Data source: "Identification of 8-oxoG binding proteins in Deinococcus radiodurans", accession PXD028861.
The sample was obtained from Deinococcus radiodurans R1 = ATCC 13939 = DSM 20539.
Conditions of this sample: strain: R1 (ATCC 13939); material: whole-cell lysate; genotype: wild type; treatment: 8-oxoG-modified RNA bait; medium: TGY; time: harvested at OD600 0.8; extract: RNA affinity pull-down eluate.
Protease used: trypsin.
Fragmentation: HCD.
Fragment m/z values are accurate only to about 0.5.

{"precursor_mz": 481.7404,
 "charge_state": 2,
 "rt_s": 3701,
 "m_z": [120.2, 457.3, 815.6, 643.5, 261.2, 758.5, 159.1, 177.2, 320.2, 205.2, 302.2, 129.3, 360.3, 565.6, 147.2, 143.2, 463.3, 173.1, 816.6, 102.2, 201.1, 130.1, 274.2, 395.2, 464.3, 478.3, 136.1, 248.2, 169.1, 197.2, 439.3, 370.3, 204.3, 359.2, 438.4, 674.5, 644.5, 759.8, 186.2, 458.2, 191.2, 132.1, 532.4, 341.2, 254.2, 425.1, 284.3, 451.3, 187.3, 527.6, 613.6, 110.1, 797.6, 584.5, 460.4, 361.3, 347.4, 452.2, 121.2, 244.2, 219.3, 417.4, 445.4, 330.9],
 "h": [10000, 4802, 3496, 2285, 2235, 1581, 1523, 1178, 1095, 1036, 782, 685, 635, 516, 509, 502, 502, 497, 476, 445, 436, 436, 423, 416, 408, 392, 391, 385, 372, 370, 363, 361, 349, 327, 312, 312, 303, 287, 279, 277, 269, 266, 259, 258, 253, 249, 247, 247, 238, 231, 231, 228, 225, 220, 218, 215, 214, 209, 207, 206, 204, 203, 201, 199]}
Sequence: FGDWPVGGK
Assignment confidence: 0.99
PTMs: none; Monoisotopic mass: 961.4658 Da; Precursor mass error: +0.5 ppm; Bond coverage: 8 of 8; Species: Deinococcus radiodurans; Residues whose order the peaks leave open: none
Peak labels: y(5) at 457.3, y(8) at 815.6, y(6) at 643.5, y(3) at 261.2, y(7) at 758.5, W immonium at 159.1, a(2) at 177.2, b(3) at 320.2, b(2) at 205.2, b(3)-H2O at 302.2, y(4) at 360.3, y(1) at 147.2, y(2) at 204.3, y(6) 13C at 644.5, y(2)-H2O at 186.2, y(5) 13C at 458.2, y(4) 13C at 361.3